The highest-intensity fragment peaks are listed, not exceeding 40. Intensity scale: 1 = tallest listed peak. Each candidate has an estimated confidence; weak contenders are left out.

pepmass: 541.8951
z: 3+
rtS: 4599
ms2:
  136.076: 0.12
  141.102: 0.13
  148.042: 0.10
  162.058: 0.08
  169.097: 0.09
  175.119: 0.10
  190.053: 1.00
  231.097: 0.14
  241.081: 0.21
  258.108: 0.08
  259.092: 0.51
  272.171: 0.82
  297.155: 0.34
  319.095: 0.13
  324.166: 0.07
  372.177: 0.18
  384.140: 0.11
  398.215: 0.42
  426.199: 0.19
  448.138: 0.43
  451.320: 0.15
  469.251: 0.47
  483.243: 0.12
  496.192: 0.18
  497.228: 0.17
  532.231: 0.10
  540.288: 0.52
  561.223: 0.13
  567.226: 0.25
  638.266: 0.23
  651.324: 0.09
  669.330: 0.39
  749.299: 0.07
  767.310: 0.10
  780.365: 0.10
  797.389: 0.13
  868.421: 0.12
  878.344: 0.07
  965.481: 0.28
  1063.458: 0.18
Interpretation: (ac)-M(ox)EEIPAQEAAGS(ph)PR
Probability: 99%
Mass error: -0.8 ppm
Share of listed intensity explained: 93%
Bonds covered: 10 of 13
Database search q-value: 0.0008
From protein: Zinc finger protein 655 (ZNF655, Q8N720)
Position in protein: 1-14
Protein's organism: Homo sapiens
Measured neutral mass: 1622.663 Da
Annotation:
175.119: y1
272.171: y2
496.192: y4
567.226: y5
638.266: y6
767.310: y7
1063.458: y10
532.231: y10^2+
190.053: b1
319.095: b2
448.138: b3
561.223: b4
398.215: y4-H3PO4
469.251: y5-H3PO4
540.288: y6-H3PO4
669.330: y7-H3PO4
749.299: y7-H2O
797.389: y8-H3PO4
878.344: y8-NH3
868.421: y9-H3PO4
965.481: y10-H3PO4
483.243: y10-H3PO4^2+
384.140: b3-CH4SO
497.228: b4-CH4SO
162.058: a1
141.102: internal-PA-CO
169.097: internal-PA
231.097: internal-EE-CO
241.081: internal-EE-H2O
258.108: internal-QE
259.092: internal-EE
297.155: internal-PAQ
372.177: internal-EEI
426.199: internal-PAQE

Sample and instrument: The sample derives from Homo sapiens. The study builds a human iPSC-derived sensory neuron model of paclitaxel-induced axon degeneration and screens kinase inhibitors for neuroprotection, identifying STE20 kinases (MAP4K4, MINK1, TNIK) as targets. This dataset holds the 24 high-pH reversed-phase fractions of one TMTpro 18plex phosphoproteome multiplex, in which the compared conditions are mixed within each run. The proteins underwent trypsin digestion. Run on Orbitrap Ascend, fragmented with HCD.